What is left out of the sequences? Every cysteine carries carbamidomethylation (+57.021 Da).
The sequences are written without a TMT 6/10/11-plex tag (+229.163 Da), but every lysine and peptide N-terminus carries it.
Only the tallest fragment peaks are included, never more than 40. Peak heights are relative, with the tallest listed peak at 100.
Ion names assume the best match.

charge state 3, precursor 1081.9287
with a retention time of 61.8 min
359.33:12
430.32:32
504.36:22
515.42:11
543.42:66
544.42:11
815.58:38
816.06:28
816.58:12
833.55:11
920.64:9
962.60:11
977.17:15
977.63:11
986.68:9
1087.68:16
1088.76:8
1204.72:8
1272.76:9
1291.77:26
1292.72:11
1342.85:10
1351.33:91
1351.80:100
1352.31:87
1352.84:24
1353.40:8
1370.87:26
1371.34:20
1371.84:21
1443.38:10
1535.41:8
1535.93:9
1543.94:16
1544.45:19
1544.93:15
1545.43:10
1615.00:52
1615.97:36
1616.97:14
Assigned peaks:
- b1, 359.33
- b2, 430.32
- y4, 504.36
- a3, 515.42
- b3, 543.42
- b3 M+1, 544.42
- b11^2, 815.58
- y7, 833.55
- b13^2, 920.64
- y8, 962.60
- b14^2, 977.17
- y15^2, 986.68
- y10, 1204.72
- b10, 1272.76
- y11, 1291.77
- y11 M+1, 1292.72
- y22^2, 1351.33
- b21^2, 1370.87
- y24^2, 1443.38
- b24^2, 1535.41
- y14, 1615.00
- y14 M+1, 1615.97
Match: EAIPQFSAAQKPLLSLEETLN[Deamidated]VTER [firm]
Modified residues: deamidation on N21
Precursor error: -5.0 ppm
Share of listed intensity explained: 55%
Precursor neutral mass: 3242.764 Da
Order not shown by the fragments: P4-Q10, P12-L13, L16-E17, T19-N21, V22-E24

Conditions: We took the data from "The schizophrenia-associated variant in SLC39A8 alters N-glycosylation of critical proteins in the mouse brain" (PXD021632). Sample conditions: organism: Mus musculus; material: cerebral cortex; time: adult; extract: N-glycopeptides (HILIC and multi-lectin enrichment, PNGase F deglycosylated); fraction: 11. Proteins were cut into peptides with trypsin. Recorded with CID fragmentation (instrument: Orbitrap Fusion Lumos). Fragment m/z values are accurate only to about 0.5.